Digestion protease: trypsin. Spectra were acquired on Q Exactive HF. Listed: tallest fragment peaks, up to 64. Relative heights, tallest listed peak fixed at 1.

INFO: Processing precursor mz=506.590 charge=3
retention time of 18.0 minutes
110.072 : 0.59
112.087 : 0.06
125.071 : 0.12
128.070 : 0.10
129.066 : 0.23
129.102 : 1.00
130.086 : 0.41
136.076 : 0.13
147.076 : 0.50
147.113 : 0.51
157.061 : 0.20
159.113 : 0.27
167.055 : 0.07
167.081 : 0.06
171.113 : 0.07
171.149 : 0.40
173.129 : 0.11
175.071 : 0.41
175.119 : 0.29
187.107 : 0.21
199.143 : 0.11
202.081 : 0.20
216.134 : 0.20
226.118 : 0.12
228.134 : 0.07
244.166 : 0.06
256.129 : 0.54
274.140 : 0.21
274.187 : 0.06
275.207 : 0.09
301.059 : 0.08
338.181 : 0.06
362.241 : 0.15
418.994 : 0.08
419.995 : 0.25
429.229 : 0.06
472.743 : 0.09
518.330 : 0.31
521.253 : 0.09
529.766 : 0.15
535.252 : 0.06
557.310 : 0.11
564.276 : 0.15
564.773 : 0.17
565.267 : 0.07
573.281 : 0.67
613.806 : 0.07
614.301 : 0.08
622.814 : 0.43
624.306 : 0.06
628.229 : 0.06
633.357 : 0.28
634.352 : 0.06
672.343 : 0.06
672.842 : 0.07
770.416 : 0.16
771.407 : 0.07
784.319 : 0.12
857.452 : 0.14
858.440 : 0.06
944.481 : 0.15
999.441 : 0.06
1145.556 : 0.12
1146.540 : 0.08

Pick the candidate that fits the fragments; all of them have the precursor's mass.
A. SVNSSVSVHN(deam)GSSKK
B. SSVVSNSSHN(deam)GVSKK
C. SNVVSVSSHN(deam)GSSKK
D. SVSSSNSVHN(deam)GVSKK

SSVVSNSSHN(deam)GVSKK, labeled B. Looking at matched b and y ions, we get 9 for A, 17 for B, 5 for C and 9 for D.

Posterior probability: 99%
Ions assigned:
* 110.072 = immonium H
* 129.102 = y1-H2O
* 130.086 = y1-NH3
* 147.076 = a2
* 147.113 = y1
* 157.061 = b2-H2O
* 159.113 = int(SV-CO)
* 171.149 = int(VV-CO)
* 175.071 = b2
* 187.107 = int(SV)
* 199.143 = int(VV)
* 202.081 = int(SN)
* 216.134 = int(SK)
* 256.129 = b3-H2O
* 274.140 = b3
* 275.207 = y2
* 362.241 = y3
* 429.229 = y8++
* 472.743 = y9++
* 518.330 = y5
* 521.253 = y10-NH3++
* 529.766 = y10++
* 564.276 = y11-H2O++
* 564.773 = y11-NH3++
* 573.281 = y11++
* 613.806 = y12-H2O++
* 614.301 = y12-NH3++
* 622.814 = y12++
* 633.357 = y6
* 672.343 = y13++
* 672.842 = y13++ M+1
* 770.416 = y7
* 857.452 = y8
* 944.481 = y9
* 1145.556 = y11